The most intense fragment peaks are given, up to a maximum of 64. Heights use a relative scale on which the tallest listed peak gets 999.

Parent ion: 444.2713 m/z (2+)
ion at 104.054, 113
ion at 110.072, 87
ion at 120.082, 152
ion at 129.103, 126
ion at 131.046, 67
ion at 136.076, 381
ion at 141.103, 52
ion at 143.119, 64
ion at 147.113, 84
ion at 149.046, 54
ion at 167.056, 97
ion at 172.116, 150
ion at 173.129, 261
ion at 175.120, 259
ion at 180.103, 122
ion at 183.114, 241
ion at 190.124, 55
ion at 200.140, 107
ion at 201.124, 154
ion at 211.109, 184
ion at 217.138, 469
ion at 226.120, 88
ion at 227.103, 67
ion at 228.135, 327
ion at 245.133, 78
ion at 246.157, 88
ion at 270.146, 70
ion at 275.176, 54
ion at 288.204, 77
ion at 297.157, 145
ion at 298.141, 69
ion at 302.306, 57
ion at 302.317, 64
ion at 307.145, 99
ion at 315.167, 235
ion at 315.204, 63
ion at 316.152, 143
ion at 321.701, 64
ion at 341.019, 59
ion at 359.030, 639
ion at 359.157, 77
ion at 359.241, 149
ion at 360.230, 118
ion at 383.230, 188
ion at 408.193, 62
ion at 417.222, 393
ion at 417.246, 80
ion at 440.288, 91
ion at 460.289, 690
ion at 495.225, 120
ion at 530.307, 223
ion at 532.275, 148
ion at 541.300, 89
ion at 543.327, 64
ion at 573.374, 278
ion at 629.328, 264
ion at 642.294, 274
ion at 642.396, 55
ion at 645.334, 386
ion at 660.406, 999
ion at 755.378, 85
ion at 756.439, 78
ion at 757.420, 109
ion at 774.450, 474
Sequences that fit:
1. LNSLTLAR | secure, 99%
Chemical formula: C38H70N12O12; Theoretical neutral mass: 886.5236 Da; Precursor mass error: +5.0 ppm; Bonds covered: 7 of 7; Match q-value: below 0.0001; Organism: Bos taurus; Neutral mass: 886.528 Da; Stretches of unproven order: none
Peak identities: 175.12 [y1]; 246.16 [y2]; 359.24 [y3]; 460.29 [y4]; 573.37 [y5]; 660.41 [y6]; 774.45 [y7]; 228.14 [b2]; 315.17 [b3]; 642.40 [y6-18]; 321.70 [y6-18(2+)]; 756.44 [y7-18]; 757.42 [y7-17]; 211.11 [b2-17]; 297.16 [b3-18]; 298.14 [b3-17]; 200.14 [a2]

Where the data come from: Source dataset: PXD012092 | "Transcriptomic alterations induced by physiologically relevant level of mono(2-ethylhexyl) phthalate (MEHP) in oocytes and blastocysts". Species sampled: Bos taurus. Digestion enzyme: trypsin. Measured on Q Exactive.